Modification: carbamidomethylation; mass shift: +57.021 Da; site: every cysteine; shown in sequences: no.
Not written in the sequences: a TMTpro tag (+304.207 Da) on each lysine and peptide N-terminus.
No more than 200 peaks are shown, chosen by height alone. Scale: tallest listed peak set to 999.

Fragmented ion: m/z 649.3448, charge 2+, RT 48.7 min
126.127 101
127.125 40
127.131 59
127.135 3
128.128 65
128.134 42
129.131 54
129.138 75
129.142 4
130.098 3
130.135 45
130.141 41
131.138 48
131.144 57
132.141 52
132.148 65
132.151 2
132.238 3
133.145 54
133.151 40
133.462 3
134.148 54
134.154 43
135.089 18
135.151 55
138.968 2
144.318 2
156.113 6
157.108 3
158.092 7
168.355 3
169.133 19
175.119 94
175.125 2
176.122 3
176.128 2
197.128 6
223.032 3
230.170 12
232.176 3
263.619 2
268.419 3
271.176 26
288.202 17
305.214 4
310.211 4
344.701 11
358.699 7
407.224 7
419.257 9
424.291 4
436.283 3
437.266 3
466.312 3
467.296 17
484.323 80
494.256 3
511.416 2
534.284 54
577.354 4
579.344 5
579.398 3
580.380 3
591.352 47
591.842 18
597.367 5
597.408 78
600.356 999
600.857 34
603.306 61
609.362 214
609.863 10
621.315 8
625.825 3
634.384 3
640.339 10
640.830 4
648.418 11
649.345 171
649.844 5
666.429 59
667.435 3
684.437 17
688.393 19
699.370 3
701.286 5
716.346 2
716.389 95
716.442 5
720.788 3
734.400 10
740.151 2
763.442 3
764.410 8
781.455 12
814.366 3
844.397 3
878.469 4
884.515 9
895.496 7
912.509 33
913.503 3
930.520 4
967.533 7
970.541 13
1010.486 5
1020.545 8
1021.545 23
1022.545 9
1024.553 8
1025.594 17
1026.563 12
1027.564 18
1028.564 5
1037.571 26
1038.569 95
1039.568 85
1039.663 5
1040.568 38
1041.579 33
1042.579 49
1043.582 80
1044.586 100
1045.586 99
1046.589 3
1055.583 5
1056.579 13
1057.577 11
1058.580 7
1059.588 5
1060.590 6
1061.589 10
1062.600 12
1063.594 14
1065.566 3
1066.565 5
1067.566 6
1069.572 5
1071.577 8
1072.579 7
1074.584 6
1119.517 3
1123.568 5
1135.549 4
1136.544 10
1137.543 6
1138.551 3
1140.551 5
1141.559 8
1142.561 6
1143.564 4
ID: NDS[+79.9663]LPVLR (prob. 0.99)
PTMs: phosphorylation on S3
Mass error: -1.0 ppm
Backbone bonds with an ion: 6 of 7
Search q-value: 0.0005
Residues whose order the peaks leave open: P5-V6
Assignments: 126.13 reporter ion | 127.13 reporter ion | 127.13 reporter ion | 127.14 reporter ion | 128.13 reporter ion | 128.13 reporter ion | 129.13 reporter ion | 129.14 reporter ion | 129.14 reporter ion | 130.14 reporter ion | 130.14 reporter ion | 131.14 reporter ion | 131.14 reporter ion | 132.14 reporter ion | 132.15 reporter ion | 132.15 reporter ion | 133.15 reporter ion | 133.15 reporter ion | 134.15 reporter ion | 134.15 reporter ion | 135.15 reporter ion | 157.11 y1-H2O | 158.09 y1-NH3 | 169.13 internal PV-CO | 175.12 y1 | 176.12 y1 isotope | 197.13 internal PV | 271.18 y2-NH3 | 288.20 y2 | 305.21 cleaved tag | 310.21 internal LPV | 419.26 b1 | 466.31 y4-H2O | 467.30 y4-NH3 | 484.32 y4 | 534.28 b2 | 580.38 y5-NH3 | 597.41 y5 | 600.36 precursor-H3PO4++ | 600.86 precursor-H3PO4++ isotope | 603.31 b3-H3PO4 | 640.34 precursor-H2O++ | 640.83 precursor-NH3++ | 649.35 precursor++ | 649.84 precursor++ isotope | 666.43 y6-H3PO4 | 667.44 y6-H3PO4 isotope | 701.29 b3 | 716.39 b4-H3PO4 | 764.41 y6 | 781.46 y7-H3PO4 | 814.37 b4 | 912.51 b6-H3PO4 | 1010.49 b6 | 1025.59 b7-H3PO4 | 1123.57 b7

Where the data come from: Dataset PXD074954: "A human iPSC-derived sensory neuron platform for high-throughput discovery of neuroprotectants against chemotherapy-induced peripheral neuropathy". organism=Homo sapiens. Sample conditions: run type: fraction series; extract: Fe-NTA phosphopeptide enrichment; fraction: 23. The proteins were cleaved with trypsin. These are HCD spectra acquired on Orbitrap Ascend.